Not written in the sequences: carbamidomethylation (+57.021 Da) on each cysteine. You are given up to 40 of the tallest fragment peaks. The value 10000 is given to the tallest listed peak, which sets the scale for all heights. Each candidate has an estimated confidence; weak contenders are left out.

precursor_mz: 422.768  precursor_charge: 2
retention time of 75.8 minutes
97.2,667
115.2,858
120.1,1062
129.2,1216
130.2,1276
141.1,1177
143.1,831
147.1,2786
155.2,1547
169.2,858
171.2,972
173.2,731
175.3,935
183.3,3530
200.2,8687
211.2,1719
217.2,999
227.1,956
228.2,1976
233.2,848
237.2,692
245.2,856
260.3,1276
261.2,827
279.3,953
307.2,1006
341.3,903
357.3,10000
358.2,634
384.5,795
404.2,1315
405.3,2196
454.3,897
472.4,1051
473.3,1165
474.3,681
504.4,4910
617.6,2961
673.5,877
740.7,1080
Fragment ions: 147.1 [y1], 260.3 [y2], 357.3 [y3], 504.4 [y4], 617.6 [y5], 228.2 [b2], 341.3 [b3], 129.2 [y1-H2O], 130.2 [y1-NH3], 211.2 [b2-NH3], 200.2 [a2], 120.1 [Imm-F], 358.2 [y3 isotope]
Candidates:
1. NLLFPIK [confident, 99%]
Mods: none
Matched intensity: 57%
Bonds covered: 5 of 6
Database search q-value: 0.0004
Source protein: Long-chain fatty acid--CoA ligase (DR_1692, Q9RTR4)
Protein positions: 173-179

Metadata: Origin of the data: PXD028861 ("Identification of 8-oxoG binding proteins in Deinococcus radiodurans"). Material from Deinococcus radiodurans R1 = ATCC 13939 = DSM 20539 was analysed. Digestion was done with trypsin. Acquired with HCD fragmentation. Fragment m/z values are accurate only to about 0.5.